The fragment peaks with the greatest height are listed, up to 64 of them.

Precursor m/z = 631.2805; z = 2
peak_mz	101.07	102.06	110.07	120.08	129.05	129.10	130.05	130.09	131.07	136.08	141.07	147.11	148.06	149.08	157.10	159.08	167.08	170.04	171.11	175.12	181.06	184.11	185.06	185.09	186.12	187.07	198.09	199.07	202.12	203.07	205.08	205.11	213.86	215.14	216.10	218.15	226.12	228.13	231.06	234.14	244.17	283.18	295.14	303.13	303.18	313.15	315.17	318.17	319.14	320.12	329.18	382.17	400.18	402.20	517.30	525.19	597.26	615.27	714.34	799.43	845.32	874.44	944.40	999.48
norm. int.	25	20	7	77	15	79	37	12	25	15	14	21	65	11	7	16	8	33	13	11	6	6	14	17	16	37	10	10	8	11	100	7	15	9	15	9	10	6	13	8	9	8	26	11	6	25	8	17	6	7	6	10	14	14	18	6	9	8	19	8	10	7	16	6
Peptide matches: {"DDPSQSTNVLGE": "probable, 85%"}
Modified residues: none | Calculated mass: 1260.5470 Da | Precursor mass error: -0.4 ppm | Intensity explained: 42% | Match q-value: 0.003 | Observed mass: 1260.546 Da | Peptide ends: one end was not made by the enzyme | Order not fixed by the main ion series: P3-N8
Peak identities:
m/z 205.08: y2
m/z 148.06: y1
m/z 187.07: y2-H2O
m/z 130.05: y1-H2O
m/z 295.14: int PSQ-H2O
m/z 101.07: imm. Q
m/z 313.15: int PSQ
m/z 102.06: imm. E
m/z 318.17: y3
m/z 944.40: b9
m/z 400.18: int PSQS
m/z 402.20: int STNV
m/z 231.06: b2
m/z 203.07: a2
m/z 303.13: int SQS
m/z 845.32: b8
m/z 615.27: int PSQSTN
m/z 315.17: int TNV
m/z 525.19: b5-H2O

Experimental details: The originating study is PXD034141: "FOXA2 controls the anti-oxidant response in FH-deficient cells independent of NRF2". This sample is of Mus musculus origin. Experimental condition: strain: Fh1fl/fl cell line; material: cells; genotype: wild type (Fh1 floxed); treatment: normal IgG pull-down; time: 48 hours culture; extract: RIME immunoprecipitation, on-bead tryptic digest. Digestion enzyme: trypsin. Mass spectrometer: Q Exactive HF. Fragmentation method: HCD.